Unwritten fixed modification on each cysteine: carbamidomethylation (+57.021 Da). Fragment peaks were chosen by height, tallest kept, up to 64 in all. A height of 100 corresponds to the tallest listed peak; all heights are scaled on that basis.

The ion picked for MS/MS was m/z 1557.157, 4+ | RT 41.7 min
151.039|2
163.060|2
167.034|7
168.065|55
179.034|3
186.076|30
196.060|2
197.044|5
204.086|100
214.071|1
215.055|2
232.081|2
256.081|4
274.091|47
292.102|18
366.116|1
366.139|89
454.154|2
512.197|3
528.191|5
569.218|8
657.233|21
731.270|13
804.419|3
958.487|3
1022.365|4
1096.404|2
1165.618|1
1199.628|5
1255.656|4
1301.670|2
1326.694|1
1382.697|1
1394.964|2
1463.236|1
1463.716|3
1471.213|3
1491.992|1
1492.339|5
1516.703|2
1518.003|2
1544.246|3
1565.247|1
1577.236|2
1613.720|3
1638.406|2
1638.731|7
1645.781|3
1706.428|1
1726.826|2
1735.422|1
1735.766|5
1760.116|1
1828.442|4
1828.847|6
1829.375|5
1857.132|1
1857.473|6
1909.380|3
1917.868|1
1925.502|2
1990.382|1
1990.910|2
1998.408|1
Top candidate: no peptide assigned

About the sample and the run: The digest was prepared with trypsin. The experiment used HCD for fragmentation.